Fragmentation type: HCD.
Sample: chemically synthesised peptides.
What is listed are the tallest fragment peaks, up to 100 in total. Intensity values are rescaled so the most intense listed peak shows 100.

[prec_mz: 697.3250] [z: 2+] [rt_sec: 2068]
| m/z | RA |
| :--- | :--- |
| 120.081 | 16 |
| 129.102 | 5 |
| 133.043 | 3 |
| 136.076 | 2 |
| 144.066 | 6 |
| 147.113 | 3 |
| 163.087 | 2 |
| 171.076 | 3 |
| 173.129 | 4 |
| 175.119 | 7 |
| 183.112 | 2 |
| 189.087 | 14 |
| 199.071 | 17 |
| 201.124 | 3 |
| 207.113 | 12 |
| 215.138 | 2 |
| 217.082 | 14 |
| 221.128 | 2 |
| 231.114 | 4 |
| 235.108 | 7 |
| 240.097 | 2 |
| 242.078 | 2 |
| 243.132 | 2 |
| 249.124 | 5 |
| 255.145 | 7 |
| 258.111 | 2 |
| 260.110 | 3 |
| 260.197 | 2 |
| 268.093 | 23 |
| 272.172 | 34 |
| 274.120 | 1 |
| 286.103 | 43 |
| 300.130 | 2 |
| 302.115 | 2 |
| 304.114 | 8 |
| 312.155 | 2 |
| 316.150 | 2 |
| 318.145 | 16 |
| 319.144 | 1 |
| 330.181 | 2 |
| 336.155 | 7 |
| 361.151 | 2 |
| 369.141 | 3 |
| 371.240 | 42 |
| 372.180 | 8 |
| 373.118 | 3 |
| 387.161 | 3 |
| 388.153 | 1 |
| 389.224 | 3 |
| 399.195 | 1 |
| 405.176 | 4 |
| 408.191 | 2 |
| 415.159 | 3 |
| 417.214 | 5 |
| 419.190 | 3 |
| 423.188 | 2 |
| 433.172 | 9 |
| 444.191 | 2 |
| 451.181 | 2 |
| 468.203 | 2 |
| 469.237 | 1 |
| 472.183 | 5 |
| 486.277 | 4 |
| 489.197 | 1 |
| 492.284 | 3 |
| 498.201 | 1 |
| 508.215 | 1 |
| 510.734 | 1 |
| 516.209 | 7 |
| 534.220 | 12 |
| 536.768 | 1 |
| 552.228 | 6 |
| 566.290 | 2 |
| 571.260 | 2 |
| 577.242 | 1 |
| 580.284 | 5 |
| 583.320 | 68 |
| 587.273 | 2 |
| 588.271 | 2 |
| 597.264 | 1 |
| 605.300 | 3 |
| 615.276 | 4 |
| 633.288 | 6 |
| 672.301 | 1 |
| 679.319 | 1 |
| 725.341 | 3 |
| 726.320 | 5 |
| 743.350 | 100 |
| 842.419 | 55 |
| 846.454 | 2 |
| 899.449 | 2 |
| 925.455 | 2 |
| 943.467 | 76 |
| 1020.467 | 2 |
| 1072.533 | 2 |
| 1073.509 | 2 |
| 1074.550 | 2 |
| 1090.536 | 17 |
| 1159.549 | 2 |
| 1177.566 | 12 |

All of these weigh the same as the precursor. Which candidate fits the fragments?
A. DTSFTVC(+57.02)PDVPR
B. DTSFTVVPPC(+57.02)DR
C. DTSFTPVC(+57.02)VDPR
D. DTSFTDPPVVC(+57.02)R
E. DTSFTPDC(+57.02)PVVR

The answer is A, DTSFTVC(+57.02)PDVPR.

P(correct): 0.99
Labelled peaks: 120.08 (immonium F), 133.04 (immonium C(cam)), 173.13 (int TV-CO), 175.12 (y1), 183.11 (int TV-H2O), 189.09 (a2), 199.07 (b2-H2O), 201.12 (int TV), 207.11 (int SF-CO), 217.08 (b2), 221.13 (int FT-CO), 231.11 (int FT-H2O), 235.11 (int SF), 249.12 (int FT), 255.15 (y2-NH3), 272.17 (y2), 286.10 (b3-H2O), 304.11 (b3), 312.16 (int PDV), 318.15 (int TSF-H2O), 336.16 (int TSF), 371.24 (y3), 372.18 (y6 2+), 373.12 (int C(+57.02)PD), 423.19 (a4), 433.17 (b4-H2O), 451.18 (b4), 469.24 (y4-NH3), 472.18 (int VC(+57.02)PD), 534.22 (b5-H2O), 536.77 (y9-H2O 2+), 552.23 (b5), 566.29 (y5-NH3), 580.28 (y10-H2O 2+), 583.32 (y5), 633.29 (b6-H2O), 725.34 (y6-H2O), 726.32 (y6-NH3), 743.35 (y6), 842.42 (y7), 925.46 (y8-H2O), 943.47 (y8), 1072.53 (y9-H2O), 1073.51 (y9-NH3), 1090.54 (y9), 1159.55 (y10-H2O), 1177.57 (y10)